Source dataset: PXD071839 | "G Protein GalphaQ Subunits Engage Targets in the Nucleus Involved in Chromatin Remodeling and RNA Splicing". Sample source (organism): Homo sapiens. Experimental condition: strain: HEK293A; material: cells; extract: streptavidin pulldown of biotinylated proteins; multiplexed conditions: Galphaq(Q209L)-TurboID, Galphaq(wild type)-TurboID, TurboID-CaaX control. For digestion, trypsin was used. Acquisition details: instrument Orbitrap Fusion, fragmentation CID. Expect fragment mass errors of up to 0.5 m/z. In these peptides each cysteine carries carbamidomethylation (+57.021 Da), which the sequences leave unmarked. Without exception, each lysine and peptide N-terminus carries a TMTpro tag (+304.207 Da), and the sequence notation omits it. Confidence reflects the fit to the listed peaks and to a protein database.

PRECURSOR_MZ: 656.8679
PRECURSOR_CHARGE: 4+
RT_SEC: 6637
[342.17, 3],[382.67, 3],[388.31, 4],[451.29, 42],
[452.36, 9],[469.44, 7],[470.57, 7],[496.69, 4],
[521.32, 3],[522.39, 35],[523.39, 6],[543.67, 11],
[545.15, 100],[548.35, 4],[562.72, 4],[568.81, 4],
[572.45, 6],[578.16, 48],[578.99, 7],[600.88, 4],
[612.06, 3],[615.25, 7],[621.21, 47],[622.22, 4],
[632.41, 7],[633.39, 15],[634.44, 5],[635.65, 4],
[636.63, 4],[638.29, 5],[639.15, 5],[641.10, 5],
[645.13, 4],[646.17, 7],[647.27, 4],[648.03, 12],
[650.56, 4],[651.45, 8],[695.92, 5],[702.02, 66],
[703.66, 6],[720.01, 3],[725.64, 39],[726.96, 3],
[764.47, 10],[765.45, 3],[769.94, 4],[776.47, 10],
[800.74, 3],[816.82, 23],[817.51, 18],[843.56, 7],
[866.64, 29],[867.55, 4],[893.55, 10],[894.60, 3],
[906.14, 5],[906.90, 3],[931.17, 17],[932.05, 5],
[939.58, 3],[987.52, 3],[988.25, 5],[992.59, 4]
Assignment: DVDAAYM[+15.9949]NKVELEAK
Confidence in the match: firm
Other candidates: none
PTMs: oxidation on M7
Formula: C97[13C]21H193N21[15N]6O36S
Calculated monoisotopic mass: 2623.4349 Da
Precursor mass error: +2.9 ppm
Explained intensity: 33%
Cleavages seen: 9 of 14
Fragment matches: 451.29 y_1, 522.39 y_2, 866.64 b_10++, 816.82 b_9++, 931.17 b_11++, 633.39 y_3-H2O, 543.67 b_7++, 776.47 b_5, 893.55 y_5, 764.47 y_4, 452.36 y_1 M+1, 651.45 y_3, 843.56 y_9++, 523.39 y_2 M+1, 992.59 y_6, 765.45 y_4 M+1, 894.60 y_5 M+1, 939.58 b_6